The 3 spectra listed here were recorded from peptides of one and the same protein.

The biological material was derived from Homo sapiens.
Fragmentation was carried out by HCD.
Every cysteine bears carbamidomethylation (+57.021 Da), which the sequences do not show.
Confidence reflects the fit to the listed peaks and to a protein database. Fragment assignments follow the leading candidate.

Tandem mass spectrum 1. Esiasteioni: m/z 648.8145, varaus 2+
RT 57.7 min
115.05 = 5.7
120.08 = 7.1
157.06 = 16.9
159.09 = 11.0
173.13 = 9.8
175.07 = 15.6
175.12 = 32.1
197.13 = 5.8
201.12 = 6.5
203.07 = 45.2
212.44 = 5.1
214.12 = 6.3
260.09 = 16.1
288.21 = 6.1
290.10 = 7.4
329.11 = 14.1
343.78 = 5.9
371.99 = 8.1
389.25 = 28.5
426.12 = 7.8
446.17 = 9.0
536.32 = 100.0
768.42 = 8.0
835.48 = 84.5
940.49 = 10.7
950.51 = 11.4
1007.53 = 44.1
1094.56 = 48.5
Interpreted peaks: 175.12 (y1 +R) | 288.21 (y2 +I) | 389.25 (y3 +T) | 536.32 (y4 +F) | 835.48 (y6 +WI) | 950.51 (y7 +D) | 1007.53 (y8 +G) | 1094.56 (y9 +S) | 203.07 (b2 +SD) | 290.10 (b3 +S) | 329.11 (b4-H2O) | 175.07 (a2) | 260.09 (int DSG) | 446.17 (int SGDW) | 120.08 (imm(F)) | 159.09 (imm(W))
Suggested sequence: SDSGDWIFTIR, near certain, 99%

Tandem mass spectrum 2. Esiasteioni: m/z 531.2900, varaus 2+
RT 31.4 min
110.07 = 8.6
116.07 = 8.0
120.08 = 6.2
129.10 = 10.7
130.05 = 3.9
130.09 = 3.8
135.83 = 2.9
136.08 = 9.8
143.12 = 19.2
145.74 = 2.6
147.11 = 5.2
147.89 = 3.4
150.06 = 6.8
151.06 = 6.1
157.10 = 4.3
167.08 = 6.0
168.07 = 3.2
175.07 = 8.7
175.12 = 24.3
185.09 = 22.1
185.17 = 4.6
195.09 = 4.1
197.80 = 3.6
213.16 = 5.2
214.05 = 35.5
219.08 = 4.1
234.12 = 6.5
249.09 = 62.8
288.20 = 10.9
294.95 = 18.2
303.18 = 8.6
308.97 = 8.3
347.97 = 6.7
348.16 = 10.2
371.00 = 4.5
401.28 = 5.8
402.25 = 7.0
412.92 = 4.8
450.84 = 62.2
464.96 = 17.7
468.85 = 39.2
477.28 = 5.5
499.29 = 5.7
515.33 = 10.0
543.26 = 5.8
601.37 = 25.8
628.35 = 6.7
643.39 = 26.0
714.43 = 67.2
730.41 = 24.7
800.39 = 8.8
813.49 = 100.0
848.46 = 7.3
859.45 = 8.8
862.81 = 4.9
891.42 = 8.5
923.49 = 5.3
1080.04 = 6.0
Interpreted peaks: 175.12 (y1 +R) | 303.18 (y2 +Q) | 402.25 (y3 +V) | 515.33 (y4 +L) | 643.39 (y5 +Q) | 714.43 (y6 +A) | 813.49 (y7 +V) | 249.09 (b2 +TM(ox)) | 348.16 (b3 +V) | 185.09 (b2-CH4SO) | 499.29 (parent-CH4SO++)
Suggested sequence: TM(ox)VAQLVQR, near certain, 99%

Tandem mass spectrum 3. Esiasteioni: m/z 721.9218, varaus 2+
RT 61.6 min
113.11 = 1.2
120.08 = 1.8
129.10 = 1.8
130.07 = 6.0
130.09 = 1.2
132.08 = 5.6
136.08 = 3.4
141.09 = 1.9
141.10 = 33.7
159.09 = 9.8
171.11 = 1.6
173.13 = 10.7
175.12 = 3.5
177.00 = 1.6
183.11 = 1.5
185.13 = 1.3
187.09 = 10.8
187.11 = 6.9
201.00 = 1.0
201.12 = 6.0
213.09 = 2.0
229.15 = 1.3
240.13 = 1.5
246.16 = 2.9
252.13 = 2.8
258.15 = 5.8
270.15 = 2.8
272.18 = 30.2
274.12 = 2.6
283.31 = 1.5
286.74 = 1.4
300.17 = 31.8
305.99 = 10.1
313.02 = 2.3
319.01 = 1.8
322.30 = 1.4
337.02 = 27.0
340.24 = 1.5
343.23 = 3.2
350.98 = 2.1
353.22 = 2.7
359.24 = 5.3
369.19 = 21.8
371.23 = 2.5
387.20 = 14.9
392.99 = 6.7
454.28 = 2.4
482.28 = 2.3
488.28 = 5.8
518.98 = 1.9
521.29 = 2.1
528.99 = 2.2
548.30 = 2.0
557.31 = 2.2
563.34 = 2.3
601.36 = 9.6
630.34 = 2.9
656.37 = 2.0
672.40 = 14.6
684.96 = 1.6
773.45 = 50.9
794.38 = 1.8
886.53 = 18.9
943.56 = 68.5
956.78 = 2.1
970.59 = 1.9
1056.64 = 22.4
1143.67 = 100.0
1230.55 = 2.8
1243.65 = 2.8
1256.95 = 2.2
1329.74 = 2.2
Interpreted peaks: 175.12 (y1 +R) | 246.16 (y2 +A) | 359.24 (y3 +L) | 488.28 (y4 +E) | 601.36 (y5 +I) | 672.40 (y6 +A) | 773.45 (y7 +T) | 886.53 (y8 +I) | 943.56 (y9 +G) | 1056.64 (y10 +L) | 1143.67 (y11 +S) | 1329.74 (y12 +W) | 300.17 (b2 +IW) | 387.20 (b3 +S) | 557.31 (b5 +LG) | 563.34 (y11-H2O++) | 656.37 (y12-H2O++) | 369.19 (b3-H2O) | 482.28 (b4-H2O) | 272.18 (a2) | 171.11 (int LG) | 173.13 (int SL-CO) | 183.11 (int SL-H2O) | 185.13 (int AI) | 201.12 (int SL) | 240.13 (int SLG-H2O) | 258.15 (int SLG) | 274.12 (int WS) | 371.23 (int SLGI) | 159.09 (imm(W))
Suggested sequence: IWSLGITAIELAR, near certain, 99%

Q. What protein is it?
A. Serine/threonine-protein kinase 24 (STK24, Q9Y6E0).

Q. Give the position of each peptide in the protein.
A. IWSLGITAIELAR (214-226), SDSGDWIFTIR (332-342), TMVAQLVQR (421-429).

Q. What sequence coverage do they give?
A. Residue count: 33 covered of 443 total (7%).